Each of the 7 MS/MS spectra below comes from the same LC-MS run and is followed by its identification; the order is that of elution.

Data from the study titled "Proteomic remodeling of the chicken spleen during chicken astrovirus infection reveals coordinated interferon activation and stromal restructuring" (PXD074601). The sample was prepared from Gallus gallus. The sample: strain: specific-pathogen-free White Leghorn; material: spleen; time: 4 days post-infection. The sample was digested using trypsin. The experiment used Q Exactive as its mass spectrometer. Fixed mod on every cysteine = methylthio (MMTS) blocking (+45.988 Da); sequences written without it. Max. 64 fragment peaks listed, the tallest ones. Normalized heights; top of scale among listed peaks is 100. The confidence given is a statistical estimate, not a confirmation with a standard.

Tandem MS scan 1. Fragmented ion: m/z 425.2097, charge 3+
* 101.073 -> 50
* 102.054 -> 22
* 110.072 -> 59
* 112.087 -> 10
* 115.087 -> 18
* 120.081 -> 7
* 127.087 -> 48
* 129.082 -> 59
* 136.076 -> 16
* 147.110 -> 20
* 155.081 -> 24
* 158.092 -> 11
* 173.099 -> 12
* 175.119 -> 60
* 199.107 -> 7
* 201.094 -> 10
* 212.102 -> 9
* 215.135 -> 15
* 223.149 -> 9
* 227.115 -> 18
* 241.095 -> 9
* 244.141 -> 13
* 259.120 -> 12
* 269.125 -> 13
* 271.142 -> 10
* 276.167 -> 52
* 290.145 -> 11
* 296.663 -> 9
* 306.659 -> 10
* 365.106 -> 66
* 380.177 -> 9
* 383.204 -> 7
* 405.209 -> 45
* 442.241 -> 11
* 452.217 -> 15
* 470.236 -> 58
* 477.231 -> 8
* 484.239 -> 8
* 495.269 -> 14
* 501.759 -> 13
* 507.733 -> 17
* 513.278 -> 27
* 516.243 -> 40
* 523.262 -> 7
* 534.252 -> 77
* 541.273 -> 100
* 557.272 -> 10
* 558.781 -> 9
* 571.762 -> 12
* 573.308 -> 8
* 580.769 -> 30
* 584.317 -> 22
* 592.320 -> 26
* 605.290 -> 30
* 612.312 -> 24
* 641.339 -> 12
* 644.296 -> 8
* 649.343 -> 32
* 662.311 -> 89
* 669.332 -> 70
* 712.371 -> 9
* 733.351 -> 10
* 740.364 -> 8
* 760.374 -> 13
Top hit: SRPEAAGAEETR
Match probability: 99%
Precursor mass error: +1.1 ppm
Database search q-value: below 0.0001
Protein match: Mannosyltransferase (ALG9, A0A8V0ZKG9)
Residues: 30-41
Labelled peaks:
m/z 541.27: b5
m/z 662.31: y6
m/z 534.25: y4
m/z 669.33: b7
m/z 175.12: y1
m/z 470.24: b4
m/z 276.17: y2
m/z 405.21: y3
m/z 516.24: y4-H2O
m/z 605.29: y5
m/z 513.28: a5
m/z 612.31: b6
m/z 102.05: immonium E
m/z 584.32: a6
m/z 227.12: b2-NH3
m/z 244.14: b2
m/z 641.34: a7
m/z 259.12: y4-NH3++
m/z 442.24: a4
m/z 158.09: y1-NH3
m/z 112.09: immonium R-NH3
m/z 733.35: y7
m/z 271.14: b5++
m/z 306.66: b6++
m/z 712.37: a8
m/z 740.36: b8
m/z 644.30: y6-H2O
m/z 523.26: b5-H2O
m/z 383.20: int RPE

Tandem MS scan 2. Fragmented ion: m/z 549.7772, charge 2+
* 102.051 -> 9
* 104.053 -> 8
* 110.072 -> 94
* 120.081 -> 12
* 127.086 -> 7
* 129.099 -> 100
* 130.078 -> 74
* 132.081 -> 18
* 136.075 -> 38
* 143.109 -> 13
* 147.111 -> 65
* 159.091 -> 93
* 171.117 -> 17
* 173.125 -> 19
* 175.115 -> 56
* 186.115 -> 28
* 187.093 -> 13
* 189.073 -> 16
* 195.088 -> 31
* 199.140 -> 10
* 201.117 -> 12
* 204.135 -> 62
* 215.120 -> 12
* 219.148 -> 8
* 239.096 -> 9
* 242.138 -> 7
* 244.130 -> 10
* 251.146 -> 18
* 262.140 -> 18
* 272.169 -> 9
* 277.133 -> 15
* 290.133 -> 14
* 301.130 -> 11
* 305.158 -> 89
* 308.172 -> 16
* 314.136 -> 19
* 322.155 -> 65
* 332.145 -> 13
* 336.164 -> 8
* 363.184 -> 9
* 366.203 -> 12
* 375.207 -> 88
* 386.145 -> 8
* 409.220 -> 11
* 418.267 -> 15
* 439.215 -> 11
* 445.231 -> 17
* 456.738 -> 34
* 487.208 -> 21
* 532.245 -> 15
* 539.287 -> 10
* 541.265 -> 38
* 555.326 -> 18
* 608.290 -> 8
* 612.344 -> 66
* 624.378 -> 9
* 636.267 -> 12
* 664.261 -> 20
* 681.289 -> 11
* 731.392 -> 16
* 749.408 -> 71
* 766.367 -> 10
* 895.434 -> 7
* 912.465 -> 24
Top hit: WYHGHLTGK
Match probability: 99%
Precursor mass error: -0.7 ppm
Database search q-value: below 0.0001
Labelled peaks:
m/z 110.07: immonium H
m/z 159.09: immonium W
m/z 375.21: y7++
m/z 749.41: y7
m/z 612.34: y6
m/z 147.11: y1
m/z 322.16: a2
m/z 204.14: y2
m/z 136.08: immonium Y
m/z 541.27: parent-NH3++
m/z 456.74: y8++
m/z 195.09: int HG
m/z 912.47: y8
m/z 487.21: b3
m/z 555.33: y5
m/z 445.23: int HGHL
m/z 308.17: int GHL
m/z 731.39: y7-H2O
m/z 418.27: y4
m/z 332.15: int HGH
m/z 366.20: y7-H2O++
m/z 681.29: b5
m/z 301.13: int YH
m/z 409.22: int GHLT
m/z 439.22: b7-H2O++

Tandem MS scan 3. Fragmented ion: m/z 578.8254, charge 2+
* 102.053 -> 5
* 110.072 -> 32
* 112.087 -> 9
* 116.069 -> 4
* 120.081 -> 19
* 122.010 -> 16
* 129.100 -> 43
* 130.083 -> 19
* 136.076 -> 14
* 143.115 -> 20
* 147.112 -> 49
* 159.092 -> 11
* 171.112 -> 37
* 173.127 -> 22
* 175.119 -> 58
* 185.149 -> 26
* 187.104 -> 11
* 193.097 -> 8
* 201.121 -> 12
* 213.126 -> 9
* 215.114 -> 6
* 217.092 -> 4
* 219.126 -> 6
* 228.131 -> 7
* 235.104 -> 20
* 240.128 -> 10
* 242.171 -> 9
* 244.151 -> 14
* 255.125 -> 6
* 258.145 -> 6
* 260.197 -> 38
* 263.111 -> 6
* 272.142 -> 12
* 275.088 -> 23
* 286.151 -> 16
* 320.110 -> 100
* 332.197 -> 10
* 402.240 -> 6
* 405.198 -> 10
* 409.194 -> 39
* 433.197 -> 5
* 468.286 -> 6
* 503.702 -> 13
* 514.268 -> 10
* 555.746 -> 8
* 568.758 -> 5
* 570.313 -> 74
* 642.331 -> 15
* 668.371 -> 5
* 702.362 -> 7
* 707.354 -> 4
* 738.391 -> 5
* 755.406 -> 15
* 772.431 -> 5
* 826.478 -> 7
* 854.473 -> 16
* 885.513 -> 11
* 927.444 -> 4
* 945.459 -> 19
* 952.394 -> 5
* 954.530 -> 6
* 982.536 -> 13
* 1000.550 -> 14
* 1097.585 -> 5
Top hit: RDIEQLVQR
Match probability: 99%
Precursor mass error: +0.2 ppm
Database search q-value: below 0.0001
Protein match: Lectin, mannose binding 1 like (LMAN1L, Q5F3E6)
Residues: 441-449
Labelled peaks:
m/z 570.31: parent-NH3++
m/z 175.12: y1
m/z 286.15: y2-NH3
m/z 854.47: b7
m/z 755.41: b6
m/z 642.33: b5
m/z 1000.55: y8
m/z 982.54: b8
m/z 885.51: y7
m/z 514.27: b4
m/z 112.09: immonium R-NH3
m/z 826.48: a7
m/z 402.24: y3
m/z 772.43: y6
m/z 738.39: b6-NH3

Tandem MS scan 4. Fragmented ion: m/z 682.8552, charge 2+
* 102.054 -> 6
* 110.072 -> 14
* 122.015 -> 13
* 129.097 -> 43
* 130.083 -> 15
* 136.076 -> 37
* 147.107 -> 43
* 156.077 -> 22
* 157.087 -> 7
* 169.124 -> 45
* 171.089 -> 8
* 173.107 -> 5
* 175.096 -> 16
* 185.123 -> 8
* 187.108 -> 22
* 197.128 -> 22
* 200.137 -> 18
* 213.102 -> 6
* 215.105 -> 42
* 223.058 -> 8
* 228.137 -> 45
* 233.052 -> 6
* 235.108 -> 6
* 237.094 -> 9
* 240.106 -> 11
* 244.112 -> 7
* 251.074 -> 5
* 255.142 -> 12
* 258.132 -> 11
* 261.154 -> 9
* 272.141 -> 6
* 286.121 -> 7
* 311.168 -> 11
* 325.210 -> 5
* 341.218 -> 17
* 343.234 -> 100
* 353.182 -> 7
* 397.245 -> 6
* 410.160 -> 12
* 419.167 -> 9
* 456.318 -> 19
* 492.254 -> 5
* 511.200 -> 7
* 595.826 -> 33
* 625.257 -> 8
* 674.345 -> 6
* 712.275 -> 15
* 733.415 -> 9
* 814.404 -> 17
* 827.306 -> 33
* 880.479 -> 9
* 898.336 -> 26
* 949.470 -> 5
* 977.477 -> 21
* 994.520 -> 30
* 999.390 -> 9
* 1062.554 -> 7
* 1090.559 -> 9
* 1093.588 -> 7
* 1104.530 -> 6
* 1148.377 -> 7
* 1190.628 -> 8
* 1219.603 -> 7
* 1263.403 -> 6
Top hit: SSPVNFTEEVKK
Match probability: 90%
Precursor mass error: -1.8 ppm
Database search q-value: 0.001
Protein match: peptidylprolyl isomerase (FKBP15, A0A8V1AII9)
Residues: 897-908
Labelled peaks:
m/z 595.83: y10++
m/z 994.52: y8
m/z 880.48: y7
m/z 733.42: y6
m/z 353.18: b4-H2O
m/z 1093.59: y9
m/z 102.05: immonium E
m/z 674.35: parent-NH3++

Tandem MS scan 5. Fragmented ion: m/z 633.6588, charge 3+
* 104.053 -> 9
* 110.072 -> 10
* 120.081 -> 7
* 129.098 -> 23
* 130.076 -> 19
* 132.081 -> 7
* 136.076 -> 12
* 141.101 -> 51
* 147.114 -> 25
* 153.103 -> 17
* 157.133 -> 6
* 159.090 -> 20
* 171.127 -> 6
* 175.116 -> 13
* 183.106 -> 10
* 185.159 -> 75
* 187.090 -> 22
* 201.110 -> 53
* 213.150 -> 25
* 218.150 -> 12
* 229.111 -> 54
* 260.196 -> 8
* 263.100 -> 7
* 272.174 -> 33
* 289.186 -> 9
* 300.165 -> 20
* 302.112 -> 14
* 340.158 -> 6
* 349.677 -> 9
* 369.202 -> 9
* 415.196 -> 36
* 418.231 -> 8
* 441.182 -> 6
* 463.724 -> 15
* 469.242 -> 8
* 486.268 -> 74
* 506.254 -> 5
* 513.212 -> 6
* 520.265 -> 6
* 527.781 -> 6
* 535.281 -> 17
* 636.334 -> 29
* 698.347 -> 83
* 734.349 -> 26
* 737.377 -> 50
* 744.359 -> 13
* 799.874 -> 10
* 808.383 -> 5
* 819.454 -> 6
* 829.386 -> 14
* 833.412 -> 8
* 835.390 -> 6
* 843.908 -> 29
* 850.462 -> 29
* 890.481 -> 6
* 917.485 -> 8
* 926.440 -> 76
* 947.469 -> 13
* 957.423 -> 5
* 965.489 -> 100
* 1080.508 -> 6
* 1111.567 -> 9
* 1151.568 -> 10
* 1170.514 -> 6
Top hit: LVAQDNFGHDLTAVEAAK
Match probability: 90%
Precursor mass error: +0.6 ppm
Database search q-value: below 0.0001
Protein match: Spectrin beta chain (SPTB, A0A8V0ZJ21)
Residues: 440-457
Labelled peaks:
m/z 843.91: y16++
m/z 147.11: y1
m/z 744.36: y14++
m/z 218.15: y2
m/z 110.07: immonium H
m/z 799.87: y15-NH3++
m/z 289.19: y3
m/z 1111.57: y11
m/z 418.23: y4
m/z 917.49: y9
m/z 120.08: immonium F
m/z 527.78: y10++
m/z 835.39: y16-NH3++
m/z 808.38: y15++
Likely interfering peptide: LWDLTTGTTTR (2+, m/z 632.83): b3 415.20, y5 535.28, y6 636.33, y7 737.38, y8 850.46, y9 965.49, y10 1151.57

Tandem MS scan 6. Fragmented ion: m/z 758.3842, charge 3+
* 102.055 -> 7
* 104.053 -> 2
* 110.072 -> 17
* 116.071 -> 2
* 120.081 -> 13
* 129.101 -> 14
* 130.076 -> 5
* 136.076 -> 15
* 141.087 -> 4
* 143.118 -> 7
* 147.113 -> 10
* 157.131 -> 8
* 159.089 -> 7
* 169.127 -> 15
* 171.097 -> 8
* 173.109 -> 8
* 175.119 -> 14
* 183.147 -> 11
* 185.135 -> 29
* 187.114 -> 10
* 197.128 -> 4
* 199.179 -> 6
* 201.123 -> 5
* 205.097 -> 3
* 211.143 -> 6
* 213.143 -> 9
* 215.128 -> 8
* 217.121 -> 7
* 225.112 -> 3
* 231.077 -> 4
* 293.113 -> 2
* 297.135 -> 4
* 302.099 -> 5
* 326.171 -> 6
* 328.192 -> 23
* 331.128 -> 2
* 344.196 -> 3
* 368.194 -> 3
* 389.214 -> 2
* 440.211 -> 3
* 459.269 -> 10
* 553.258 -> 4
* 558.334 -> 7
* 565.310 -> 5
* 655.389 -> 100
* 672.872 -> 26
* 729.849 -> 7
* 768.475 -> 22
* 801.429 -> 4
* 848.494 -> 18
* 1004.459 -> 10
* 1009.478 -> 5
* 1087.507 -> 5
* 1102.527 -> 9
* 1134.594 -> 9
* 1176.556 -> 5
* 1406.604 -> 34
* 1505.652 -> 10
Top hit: VIDRFEDETADDVLPVGNIR
Match probability: 99%
Precursor mass error: -1.2 ppm
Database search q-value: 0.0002
Protein match: Protein AATF (AATF, Q5ZIM6)
Residues: 34-53
Labelled peaks:
m/z 655.39: y6
m/z 1406.60: b12
m/z 328.19: b3
m/z 768.48: y7
m/z 175.12: y1
m/z 120.08: immonium F
m/z 1505.65: b13
m/z 459.27: y4
m/z 1004.46: b8
m/z 558.33: y5
m/z 102.06: immonium E
m/z 211.14: int LP
m/z 1176.56: b10
m/z 302.10: int ADD
m/z 1087.51: b9-H2O
m/z 197.13: int PV
m/z 553.26: b9++
m/z 368.19: int PVGN

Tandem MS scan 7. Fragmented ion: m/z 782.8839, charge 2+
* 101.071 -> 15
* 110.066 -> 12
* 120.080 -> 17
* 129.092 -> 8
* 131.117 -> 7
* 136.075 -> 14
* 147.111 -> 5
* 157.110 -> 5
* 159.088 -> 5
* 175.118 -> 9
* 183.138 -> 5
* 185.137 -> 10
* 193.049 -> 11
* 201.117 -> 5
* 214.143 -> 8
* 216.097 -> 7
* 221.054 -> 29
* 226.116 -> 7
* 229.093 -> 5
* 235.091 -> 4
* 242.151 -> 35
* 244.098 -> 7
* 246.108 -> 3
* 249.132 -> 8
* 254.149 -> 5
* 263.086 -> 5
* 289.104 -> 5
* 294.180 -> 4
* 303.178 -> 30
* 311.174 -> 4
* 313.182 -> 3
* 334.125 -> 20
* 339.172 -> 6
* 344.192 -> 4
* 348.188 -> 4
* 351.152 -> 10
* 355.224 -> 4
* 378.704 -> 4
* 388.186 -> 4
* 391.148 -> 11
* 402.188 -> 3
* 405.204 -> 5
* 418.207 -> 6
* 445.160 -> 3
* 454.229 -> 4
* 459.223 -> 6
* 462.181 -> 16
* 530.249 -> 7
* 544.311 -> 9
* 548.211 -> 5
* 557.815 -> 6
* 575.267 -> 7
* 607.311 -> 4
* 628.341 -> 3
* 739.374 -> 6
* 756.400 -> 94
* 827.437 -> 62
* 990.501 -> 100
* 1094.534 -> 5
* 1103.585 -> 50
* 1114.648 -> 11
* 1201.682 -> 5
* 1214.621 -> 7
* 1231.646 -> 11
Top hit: ACLQLYAPQLDAGR
Match probability: 99%
Precursor mass error: -0.3 ppm
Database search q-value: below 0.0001
Labelled peaks:
m/z 990.50: y9
m/z 756.40: y7
m/z 827.44: y8
m/z 1103.59: y10
m/z 242.15: int LQ
m/z 303.18: y3
m/z 334.13: b3
m/z 462.18: b4
m/z 101.07: immonium Q
m/z 136.08: immonium Y
m/z 193.05: a2
m/z 1231.65: y11
m/z 391.15: int CLQ
m/z 175.12: y1
m/z 575.27: b5
m/z 1214.62: y11-NH3
m/z 226.12: int PQ
m/z 418.21: y4
m/z 739.37: y7-NH3
m/z 157.11: y1-H2O
m/z 263.09: int CL
m/z 378.70: y7++
m/z 454.23: int PQLD
m/z 445.16: b4-NH3